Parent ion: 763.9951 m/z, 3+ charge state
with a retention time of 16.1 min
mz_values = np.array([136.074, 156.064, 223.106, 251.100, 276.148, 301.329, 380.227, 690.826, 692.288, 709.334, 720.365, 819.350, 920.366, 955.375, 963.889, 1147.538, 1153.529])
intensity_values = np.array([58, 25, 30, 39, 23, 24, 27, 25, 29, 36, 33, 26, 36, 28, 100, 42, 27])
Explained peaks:
y7: 709.334
y16++: 819.350
y18++: 920.366
y19++: 963.889
b2: 251.100
y19-NH3++: 955.375
a2: 223.106
Y immonium: 136.074
Matches:
1) YSISSDNSDTTDSHATSTSASR - tentative

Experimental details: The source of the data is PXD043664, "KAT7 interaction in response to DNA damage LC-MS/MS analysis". Species: Homo sapiens. HCT116 treated with or without etoposide (40 µM, 8 h); KAT7 immunoprecipitated with a specific antibody, gel electrophoresis, digestion; EASY-nLC 1000 nanoLC, NSI, data-dependent MS/MS on Orbitrap; PSM FDR 1%. Experimental condition: strain: HCT116; material: cells, KAT7 immunoprecipitate; extract: anti-KAT7 immunoprecipitation. Proteins were digested with trypsin. Instrument: Orbitrap Exploris 480 (fragmentation by HCD).